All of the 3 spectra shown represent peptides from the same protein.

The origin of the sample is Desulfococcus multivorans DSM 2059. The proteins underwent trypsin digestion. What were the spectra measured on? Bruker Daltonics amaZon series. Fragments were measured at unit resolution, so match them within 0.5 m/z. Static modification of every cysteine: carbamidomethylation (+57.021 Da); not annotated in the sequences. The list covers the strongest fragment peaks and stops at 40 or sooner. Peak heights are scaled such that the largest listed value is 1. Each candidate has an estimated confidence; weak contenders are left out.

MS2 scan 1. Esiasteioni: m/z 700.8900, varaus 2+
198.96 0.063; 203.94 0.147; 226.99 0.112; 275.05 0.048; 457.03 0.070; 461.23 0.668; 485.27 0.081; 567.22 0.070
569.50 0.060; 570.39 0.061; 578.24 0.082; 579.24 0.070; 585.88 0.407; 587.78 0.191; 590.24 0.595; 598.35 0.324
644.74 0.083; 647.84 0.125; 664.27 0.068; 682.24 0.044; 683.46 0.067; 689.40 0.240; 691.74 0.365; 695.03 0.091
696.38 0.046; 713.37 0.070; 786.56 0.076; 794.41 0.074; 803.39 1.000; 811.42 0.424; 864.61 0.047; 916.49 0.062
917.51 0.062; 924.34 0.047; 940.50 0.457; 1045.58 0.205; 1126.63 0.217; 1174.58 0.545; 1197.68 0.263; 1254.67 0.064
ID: IIEEINVEWAGK - almost certain, 99%
Explained peaks:
  203.94 y2
  226.99 b2
  275.05 y3
  461.23 y4
  485.27 b4
  570.39 a5
  587.78 y10(2+)
  590.24 y5
  598.35 b5
  644.74 y11(2+)
  689.40 y6
  691.74 parent-18(2+)
  794.41 b7-17
  803.39 y7
  811.42 b7
  916.49 y8
  940.50 b8
  1045.58 y9
  1126.63 b9
  1174.58 y10
  1197.68 b10
  1254.67 b11

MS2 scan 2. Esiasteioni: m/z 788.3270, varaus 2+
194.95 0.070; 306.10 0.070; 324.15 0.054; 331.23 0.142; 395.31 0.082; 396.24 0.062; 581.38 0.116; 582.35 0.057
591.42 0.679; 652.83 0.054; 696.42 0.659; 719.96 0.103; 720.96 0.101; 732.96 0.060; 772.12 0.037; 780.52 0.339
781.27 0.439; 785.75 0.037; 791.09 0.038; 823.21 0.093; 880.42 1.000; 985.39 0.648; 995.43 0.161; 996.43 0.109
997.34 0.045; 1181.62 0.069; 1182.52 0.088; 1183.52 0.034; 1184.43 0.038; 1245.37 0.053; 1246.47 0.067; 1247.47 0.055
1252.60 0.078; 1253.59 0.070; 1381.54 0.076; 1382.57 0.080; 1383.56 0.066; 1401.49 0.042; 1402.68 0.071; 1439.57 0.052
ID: HGEAWDSSDMEGVR - almost certain, 99%
Explained peaks:
  194.95 b2
  306.10 b3-18
  324.15 b3
  331.23 y3
  395.31 b4
  581.38 b5
  582.35 b5 isotope
  591.42 y5
  696.42 b6
  719.96 y13(2+)
  880.42 y8
  985.39 b9
  995.43 y9
  996.43 y9 isotope
  1181.62 y10
  1245.37 b11
  1252.60 y11
  1253.59 y11 isotope
  1381.54 y12
  1382.57 y12 isotope
  1401.49 b13

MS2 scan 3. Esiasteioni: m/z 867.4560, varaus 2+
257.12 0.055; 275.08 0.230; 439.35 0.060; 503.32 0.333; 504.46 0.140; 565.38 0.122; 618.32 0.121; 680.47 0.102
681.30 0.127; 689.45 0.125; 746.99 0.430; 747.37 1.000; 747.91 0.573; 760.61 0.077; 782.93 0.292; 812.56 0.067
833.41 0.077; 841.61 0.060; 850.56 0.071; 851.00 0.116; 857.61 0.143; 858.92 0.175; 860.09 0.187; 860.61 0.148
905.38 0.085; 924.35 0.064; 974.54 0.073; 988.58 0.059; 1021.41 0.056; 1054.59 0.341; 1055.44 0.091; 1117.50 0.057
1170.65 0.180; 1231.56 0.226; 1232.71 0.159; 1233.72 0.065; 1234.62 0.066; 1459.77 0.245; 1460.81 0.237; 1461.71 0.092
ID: AVAPLIDMYAADLDKK - almost certain, 99%
Explained peaks:
  257.12 y2-18
  275.08 y2
  503.32 y4
  504.46 y4 isotope
  565.38 b6
  618.32 y5
  680.47 b7
  689.45 y6
  747.37 y13(2+)
  760.61 y7
  974.54 b9
  1054.59 y9
  1055.44 y9 isotope
  1231.56 b12
  1232.71 b12 isotope
  1459.77 b14
  1460.81 b14 isotope

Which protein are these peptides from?
Extracellular solute-binding protein, family 7 (dsmv_1824, S7TYM9).

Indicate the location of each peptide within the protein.
IIEEINVEWAGK (261-272), HGEAWDSSDMEGVR (273-286), AVAPLIDMYAADLDKK (309-324).

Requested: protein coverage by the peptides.
42 of 343 residues, which is 12%.